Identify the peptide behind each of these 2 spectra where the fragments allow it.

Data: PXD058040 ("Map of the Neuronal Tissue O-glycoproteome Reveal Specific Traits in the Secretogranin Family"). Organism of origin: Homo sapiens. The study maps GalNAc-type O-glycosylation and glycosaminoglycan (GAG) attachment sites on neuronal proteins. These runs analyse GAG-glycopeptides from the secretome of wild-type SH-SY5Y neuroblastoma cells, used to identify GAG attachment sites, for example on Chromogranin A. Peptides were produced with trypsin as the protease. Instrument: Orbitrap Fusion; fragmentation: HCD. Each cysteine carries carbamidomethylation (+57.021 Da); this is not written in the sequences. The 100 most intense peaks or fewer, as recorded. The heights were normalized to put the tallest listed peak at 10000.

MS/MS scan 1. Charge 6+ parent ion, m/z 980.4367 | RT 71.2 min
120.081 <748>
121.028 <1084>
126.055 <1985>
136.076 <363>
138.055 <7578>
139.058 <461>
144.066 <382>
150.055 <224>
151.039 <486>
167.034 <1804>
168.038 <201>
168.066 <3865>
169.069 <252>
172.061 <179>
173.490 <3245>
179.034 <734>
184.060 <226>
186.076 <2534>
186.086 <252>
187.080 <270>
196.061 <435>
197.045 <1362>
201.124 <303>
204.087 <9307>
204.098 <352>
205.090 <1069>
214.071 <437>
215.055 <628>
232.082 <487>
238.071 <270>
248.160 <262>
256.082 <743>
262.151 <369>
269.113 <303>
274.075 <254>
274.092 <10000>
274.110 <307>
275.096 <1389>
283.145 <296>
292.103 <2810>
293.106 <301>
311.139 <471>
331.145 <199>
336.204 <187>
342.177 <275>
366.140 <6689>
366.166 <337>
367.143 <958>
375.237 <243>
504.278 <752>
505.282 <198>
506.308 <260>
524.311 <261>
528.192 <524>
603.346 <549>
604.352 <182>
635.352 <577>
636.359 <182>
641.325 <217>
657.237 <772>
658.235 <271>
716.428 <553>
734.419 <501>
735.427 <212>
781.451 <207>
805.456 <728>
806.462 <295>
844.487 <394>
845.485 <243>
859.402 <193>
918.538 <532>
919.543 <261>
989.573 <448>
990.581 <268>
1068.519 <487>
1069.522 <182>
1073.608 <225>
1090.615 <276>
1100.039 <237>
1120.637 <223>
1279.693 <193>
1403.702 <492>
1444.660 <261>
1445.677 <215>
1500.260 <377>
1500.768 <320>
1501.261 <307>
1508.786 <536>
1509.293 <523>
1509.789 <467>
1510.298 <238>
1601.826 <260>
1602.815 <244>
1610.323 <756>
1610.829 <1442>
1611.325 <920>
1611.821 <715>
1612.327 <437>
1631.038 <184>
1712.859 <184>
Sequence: VVHAVEVALATFNAESN(+2861.00)GSYLQLVEISR [fairly high]
Marked peaks: imm F = 120.081; imm Y = 136.076; HexNAc fragment oxonium = 138.055; HexNAc fragment oxonium isotope = 139.058; HexNAc fragment oxonium = 144.066; HexNAc-2H2O oxonium = 168.066; HexNAc-2H2O oxonium isotope = 169.069; HexNAc-H2O oxonium = 186.076; int NA = 186.086; HexNAc-H2O oxonium isotope = 187.080; int IS = 201.124; HexNAc oxonium = 204.087; HexNAc oxonium isotope = 205.090; y(2) = 262.151; NeuAc-H2O oxonium = 274.092; NeuAc-H2O oxonium isotope = 275.096; NeuAc oxonium = 292.103; NeuAc oxonium isotope = 293.106; b(3) = 336.204; HexHexNAc oxonium = 366.140; HexHexNAc oxonium isotope = 367.143; y(3) = 375.237; y(4) = 504.278; y(4) isotope = 505.282; b(5) = 506.308; Hex2HexNAc oxonium = 528.192; y(5) = 603.346; y(5) isotope = 604.352; b(6) = 635.352; b(6) isotope = 636.359; HexHexNAcNeuAc oxonium = 657.237; HexHexNAcNeuAc oxonium isotope = 658.235; y(6) = 716.428; b(7) = 734.419; b(7) isotope = 735.427; b(8) = 805.456; b(8) isotope = 806.462; y(7) = 844.487; y(7) isotope = 845.485; b(9) = 918.538; b(9) isotope = 919.543; b(10) = 989.573; b(10) isotope = 990.581; b(11) = 1090.615; y(9) = 1120.637; Y0^2+ = 1508.786; Y0^2+ isotope = 1509.293; Y0^2+ 2nd isotope = 1509.789; Y0^2+ 3rd isotope = 1510.298; Y1^2+ = 1610.323; Y1^2+ isotope = 1610.829; Y1^2+ 2nd isotope = 1611.325; Y1^2+ 3rd isotope = 1611.821

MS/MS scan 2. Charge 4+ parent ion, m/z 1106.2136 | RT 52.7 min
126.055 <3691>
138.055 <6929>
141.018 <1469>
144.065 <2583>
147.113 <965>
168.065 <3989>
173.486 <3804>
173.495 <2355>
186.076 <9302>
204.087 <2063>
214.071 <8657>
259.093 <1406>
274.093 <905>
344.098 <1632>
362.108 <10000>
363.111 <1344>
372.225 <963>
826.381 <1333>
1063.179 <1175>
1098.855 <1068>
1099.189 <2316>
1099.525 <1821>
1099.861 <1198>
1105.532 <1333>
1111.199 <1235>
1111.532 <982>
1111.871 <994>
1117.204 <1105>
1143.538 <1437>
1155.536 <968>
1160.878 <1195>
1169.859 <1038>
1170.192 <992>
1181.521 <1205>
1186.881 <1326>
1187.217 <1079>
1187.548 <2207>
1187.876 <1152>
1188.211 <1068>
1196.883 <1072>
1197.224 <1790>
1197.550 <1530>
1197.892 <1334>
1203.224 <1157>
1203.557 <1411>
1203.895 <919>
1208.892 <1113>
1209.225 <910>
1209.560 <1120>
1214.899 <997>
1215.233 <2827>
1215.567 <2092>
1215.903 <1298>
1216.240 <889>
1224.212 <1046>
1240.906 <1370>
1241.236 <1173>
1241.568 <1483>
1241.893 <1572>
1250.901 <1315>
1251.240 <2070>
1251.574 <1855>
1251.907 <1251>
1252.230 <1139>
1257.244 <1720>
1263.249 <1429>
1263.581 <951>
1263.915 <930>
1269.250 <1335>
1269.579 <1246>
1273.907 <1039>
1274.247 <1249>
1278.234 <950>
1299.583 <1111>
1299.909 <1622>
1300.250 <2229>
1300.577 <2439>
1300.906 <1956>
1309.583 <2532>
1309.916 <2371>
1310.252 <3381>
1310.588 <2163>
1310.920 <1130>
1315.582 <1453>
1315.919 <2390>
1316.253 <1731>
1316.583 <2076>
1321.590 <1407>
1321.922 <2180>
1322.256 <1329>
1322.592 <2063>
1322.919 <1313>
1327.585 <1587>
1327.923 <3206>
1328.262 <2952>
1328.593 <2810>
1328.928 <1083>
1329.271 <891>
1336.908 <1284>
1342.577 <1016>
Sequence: unidentified